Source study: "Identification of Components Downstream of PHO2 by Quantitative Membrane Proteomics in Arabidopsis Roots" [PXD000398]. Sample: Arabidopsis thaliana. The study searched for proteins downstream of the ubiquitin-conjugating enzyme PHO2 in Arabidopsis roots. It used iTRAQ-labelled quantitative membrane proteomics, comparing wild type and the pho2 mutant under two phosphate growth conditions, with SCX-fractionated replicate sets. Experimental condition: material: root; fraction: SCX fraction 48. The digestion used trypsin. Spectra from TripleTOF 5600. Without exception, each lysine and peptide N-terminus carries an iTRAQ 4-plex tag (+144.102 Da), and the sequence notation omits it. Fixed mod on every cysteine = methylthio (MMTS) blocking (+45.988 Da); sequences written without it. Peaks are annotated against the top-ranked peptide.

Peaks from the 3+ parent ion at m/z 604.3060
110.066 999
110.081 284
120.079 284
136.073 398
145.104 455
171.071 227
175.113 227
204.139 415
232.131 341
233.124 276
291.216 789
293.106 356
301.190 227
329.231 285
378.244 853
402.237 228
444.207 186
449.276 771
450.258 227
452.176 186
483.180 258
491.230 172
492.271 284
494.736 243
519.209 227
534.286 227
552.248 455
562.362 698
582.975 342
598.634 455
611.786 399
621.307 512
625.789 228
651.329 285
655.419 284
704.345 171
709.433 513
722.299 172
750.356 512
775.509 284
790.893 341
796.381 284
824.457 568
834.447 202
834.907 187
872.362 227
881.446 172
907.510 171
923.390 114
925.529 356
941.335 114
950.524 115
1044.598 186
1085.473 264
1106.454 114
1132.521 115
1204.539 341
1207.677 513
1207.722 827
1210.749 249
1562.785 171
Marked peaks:
  291.216 y1 +K
  378.244 y2 +S
  449.276 y3 +A
  562.362 y4 +L
  709.433 y5 +F
  824.457 y6 +D
  907.510 y7-H2O
  651.329 y10-H2O²⁺
  1085.473 b8-NH3
  598.634 precursor-NH3³⁺
  483.180 int(EHTD)
  120.079 imm F
  136.073 imm Y
Rank 1: SPYQEHTDFLASK, probability 98%
Modifications: only the fixed ones | Molecular formula: C76[13C]6H123N19[15N]2O25 | Theoretical neutral mass: 1809.9141 Da | Precursor error: -9.9 ppm | Intensity explained: 31% | Bond coverage: 6 of 12 | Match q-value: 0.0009 | Measured neutral mass: 1809.896 Da | Residues whose order the peaks leave open: S1-T7